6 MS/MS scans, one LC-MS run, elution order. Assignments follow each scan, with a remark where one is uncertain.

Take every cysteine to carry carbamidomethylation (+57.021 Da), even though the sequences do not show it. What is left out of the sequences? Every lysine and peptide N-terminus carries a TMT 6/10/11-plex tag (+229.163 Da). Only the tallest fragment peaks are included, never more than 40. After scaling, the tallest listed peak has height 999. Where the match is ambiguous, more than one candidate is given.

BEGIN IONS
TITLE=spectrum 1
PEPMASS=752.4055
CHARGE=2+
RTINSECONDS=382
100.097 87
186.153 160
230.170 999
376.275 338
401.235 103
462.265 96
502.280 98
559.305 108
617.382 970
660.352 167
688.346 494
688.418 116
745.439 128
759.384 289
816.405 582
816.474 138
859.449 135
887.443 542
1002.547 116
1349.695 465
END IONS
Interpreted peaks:
376.28	y1
617.38	y4
688.42	y5
745.44	y6
816.47	y7
1002.55	y9
401.24	b2
502.28	b3
559.31	b4
688.35	b5
759.38	b6
816.41	b7
887.44	b8
660.35	a5
859.45	a8
230.17	tag ion
Best hit: GNTGEAGAP(+15.99)GAK, probability 70%

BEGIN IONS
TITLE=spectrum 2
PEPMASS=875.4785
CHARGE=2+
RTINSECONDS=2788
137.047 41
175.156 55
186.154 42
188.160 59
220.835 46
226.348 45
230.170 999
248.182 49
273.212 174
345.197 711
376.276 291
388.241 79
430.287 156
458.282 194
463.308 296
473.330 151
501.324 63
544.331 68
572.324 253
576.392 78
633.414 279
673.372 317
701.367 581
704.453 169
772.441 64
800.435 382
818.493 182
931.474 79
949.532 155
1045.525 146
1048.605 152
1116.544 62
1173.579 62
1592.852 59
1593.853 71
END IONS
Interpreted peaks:
376.28	y1
463.31	y2
576.39	y3
633.41	y4
704.45	y5
818.49	y6
949.53	y7
1048.61	y8
345.20	b1
458.28	b2
572.32	b3
701.37	b4
800.44	b5
931.47	b6
1045.53	b7
1173.58	b9
430.29	a2
544.33	a3
673.37	a4
772.44	a5
230.17	tag ion
Best hit: DINEVMNAGLSK with an M+1 precursor, probability 99%
Mods: only the fixed ones
Formula: C69[13C]8H131N17[15N]2O24S
Matched intensity: 85%
Protein: Large ribosomal subunit protein P2 (rplp2a, Q6PBJ9)

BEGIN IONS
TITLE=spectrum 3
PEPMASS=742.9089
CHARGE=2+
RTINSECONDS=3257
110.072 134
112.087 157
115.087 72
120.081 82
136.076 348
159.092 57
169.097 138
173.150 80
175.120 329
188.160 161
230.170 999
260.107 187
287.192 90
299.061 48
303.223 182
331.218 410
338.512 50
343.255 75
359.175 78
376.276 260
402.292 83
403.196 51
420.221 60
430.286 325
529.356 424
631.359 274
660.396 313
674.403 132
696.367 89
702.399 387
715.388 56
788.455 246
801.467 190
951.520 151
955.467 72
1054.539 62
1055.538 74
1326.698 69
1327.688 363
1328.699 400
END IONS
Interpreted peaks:
175.12	y1
420.22	y4
696.37	y6
955.47	y8
1054.54	y9
331.22	b1
430.29	b2
529.36	b3
660.40	b4
788.46	b5
951.52	b6
403.20	y4-NH3
303.22	a1
402.29	a2
260.11	internal MQ
359.18	internal VMQ
112.09	imm R-NH3
136.08	imm Y
230.17	tag ion
1055.54	y9+i
Best hit: TVVMQYLSSAR with an M+1 precursor, probability 99%
Mods: only the fixed ones
Formula: C62[13C]4H111N16[15N]O19S
Matched intensity: 60%
Protein: Si:ch211-105c13.3 (si:ch211-105c13.3, E7FAE7)

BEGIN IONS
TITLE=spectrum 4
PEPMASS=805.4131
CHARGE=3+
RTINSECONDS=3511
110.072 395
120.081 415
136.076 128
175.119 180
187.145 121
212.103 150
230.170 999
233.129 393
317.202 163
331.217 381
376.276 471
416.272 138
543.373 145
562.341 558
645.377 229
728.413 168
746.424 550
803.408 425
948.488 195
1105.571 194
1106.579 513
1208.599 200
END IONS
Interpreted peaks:
376.28	y1
562.34	y3
948.49	y7
1208.60	y9
317.20	b1
416.27	b2
645.38	b4
746.42	b5
1105.57	b8
728.41	b5-H2O
136.08	imm Y
230.17	tag ion
1106.58	b8+i
Best hit: SVTQTLMDVPYGEAEGEK with an M+2 precursor, probability 99%
Mods: only the fixed ones
Formula: C99[13C]8H172N22[15N]2O36S
Matched intensity: 63%
Protein: Kynurenine formamidase (afmid, Q566U4)

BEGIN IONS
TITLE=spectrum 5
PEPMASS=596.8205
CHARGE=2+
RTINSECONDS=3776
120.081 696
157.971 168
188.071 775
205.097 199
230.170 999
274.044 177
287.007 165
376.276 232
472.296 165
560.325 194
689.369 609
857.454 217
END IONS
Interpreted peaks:
205.10	y1
560.33	b4
689.37	b5
857.45	b7-H2O
230.17	tag ion
Best hit: SAATEVSLW, probability 90%
Mods: only the fixed ones
Formula: C51[13C]4H86N11[15N]O17
Matched intensity: 48%
Protein: Nucleoside diphosphate kinase (nme2b.2, Q7SXL4)

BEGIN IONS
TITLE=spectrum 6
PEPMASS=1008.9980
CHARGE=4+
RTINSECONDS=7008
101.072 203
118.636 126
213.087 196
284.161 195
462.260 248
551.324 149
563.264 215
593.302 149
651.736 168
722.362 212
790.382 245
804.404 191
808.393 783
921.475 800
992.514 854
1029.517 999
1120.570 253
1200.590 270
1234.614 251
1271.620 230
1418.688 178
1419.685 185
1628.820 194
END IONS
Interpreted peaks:
563.26	y4
804.40	y6
1029.52	y8
1200.59	y10
1271.62	y11
1418.69	y12
1628.82	y14
462.26	b2
593.30	b3
808.39	b5
921.48	b6
992.51	b7
1120.57	b8
1234.61	b9
790.38	b5-H2O
213.09	internal PD
101.07	imm Q
1419.69	y12+i
Best hit: TMMQSLAQNPDVASQVLMNNPLFAGNPQLQEQMR with an M+2 precursor, probability 85%
Mods: only the fixed ones
Formula: C168[13C]4H281N48[15N]O54S4
Matched intensity: 88%
Protein: Ubiquilin-4 (ubqln4, Q4G000)

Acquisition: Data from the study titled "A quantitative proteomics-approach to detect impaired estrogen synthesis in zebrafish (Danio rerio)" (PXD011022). Sampled organism(s): Danio rerio. Sample conditions: material: testis; time: 21 days exposure. Digested with trypsin. Measurements were performed with Q Exactive as the instrument.